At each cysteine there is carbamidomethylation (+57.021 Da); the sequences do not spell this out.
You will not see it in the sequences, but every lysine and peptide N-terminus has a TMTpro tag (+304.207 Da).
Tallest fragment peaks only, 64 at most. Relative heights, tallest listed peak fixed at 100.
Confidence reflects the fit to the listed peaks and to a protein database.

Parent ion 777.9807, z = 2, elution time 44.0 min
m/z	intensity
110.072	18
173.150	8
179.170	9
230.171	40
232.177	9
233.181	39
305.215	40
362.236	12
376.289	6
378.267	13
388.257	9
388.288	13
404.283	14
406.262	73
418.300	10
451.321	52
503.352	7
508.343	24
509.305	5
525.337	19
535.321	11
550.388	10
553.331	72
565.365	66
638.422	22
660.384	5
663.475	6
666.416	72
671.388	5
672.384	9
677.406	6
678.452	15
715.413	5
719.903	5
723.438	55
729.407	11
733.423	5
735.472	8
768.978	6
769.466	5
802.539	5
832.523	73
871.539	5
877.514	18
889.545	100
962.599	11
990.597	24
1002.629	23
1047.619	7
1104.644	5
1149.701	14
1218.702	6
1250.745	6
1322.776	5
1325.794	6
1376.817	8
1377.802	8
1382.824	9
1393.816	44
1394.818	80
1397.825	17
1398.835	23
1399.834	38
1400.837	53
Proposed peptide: TFLGPGLGGK
Assignment confidence: 99%
Other contenders: none close
Mods: only the fixed ones; Molecular formula: C60[13C]14H121N13[15N]4O18; Intensity explained: 59%; Bonds covered: 9 of 9; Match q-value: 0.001; Organism: Homo sapiens; Peptide ends: one end was not made by the enzyme; Residues the ladder does not order: none
Peak labels:
- 451.321: y1
- 508.343: y2
- 565.365: y3
- 678.452: y4
- 735.472: y5
- 832.523: y6
- 889.545: y7
- 1002.629: y8
- 1149.701: y9
- 406.262: b1
- 553.331: b2
- 666.416: b3
- 723.438: b4
- 877.514: b6
- 990.597: b7
- 1047.619: b8
- 1104.644: b9
- 535.321: b2-18
- 378.267: a1
- 525.337: a2
- 638.422: a3
- 962.599: a7
- 768.978: p-18(2+)
- 769.466: p-17(2+)
- 305.215: intact tag

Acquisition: The sample was taken from Homo sapiens. Conditions of this sample: material: cells; health: childhood B cell precursor acute lymphoblastic leukemia; extract: soluble protein after heat treatment; fraction: 56. Digestion: trypsin. Fragmentation was carried out by HCD, with Q Exactive HF as the instrument.